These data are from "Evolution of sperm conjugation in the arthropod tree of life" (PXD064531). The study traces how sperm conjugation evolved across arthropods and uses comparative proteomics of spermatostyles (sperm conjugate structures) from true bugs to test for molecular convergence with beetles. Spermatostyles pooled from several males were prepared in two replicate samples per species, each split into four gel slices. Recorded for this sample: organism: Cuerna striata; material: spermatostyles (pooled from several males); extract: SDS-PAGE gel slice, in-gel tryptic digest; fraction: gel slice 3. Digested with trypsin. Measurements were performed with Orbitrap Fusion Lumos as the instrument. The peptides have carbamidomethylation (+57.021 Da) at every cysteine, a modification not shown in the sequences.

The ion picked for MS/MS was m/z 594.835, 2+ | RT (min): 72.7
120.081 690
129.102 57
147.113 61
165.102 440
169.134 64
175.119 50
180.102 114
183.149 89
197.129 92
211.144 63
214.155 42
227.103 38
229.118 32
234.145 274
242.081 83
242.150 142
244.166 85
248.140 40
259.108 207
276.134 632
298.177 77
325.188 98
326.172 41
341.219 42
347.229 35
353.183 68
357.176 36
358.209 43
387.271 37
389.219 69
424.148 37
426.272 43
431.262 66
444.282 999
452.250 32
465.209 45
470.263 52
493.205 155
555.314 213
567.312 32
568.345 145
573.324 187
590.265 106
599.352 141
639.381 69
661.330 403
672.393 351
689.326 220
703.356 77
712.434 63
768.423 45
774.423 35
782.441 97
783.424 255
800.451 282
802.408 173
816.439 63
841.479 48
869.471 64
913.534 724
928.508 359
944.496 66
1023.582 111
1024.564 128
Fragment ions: 147.113: y1 +K; 234.145: y2 +S; 347.229: y3 +I; 444.282: y4 +P; 573.324: y5 +E; 672.393: y6 +V; 800.451: y7 +Q; 913.534: y8 +L; 276.134: b2 +FQ; 389.219: b3 +L; 129.102: y1-H2O; 426.272: y4-H2O; 555.314: y5-H2O; 782.441: y7-H2O; 783.424: y7-NH3; 1023.582: y9-H2O; 259.108: b2-NH3; 248.140: a2; 183.149: internal PI-CO; 211.144: internal PI; 214.155: internal QL-CO; 227.103: internal EP; 229.118: internal VE; 242.150: internal QL; 298.177: internal PIS; 326.172: internal VEP; 341.219: internal LQV; 357.176: internal QVE; 470.263: internal LQVE; 120.081: immonium F
Interpretation: FQLQVEPISK
Conf.: 99%
Lower-ranked matches: none
Modifications: none; Bond coverage: 8 of 9; Protein match: Mitochondrial thiamine pyrophosphate carrier (g.6677, A0A1B6EKN8); Stretches of unproven order: F1-Q2
Probably mixed in: IM[Oxidation]SELPDVIR, 2+, precursor 594.82. Ions: 175.119: y1; 387.271: y3; 599.352: y5; 712.434: y6; 841.479: y7; 928.508: y8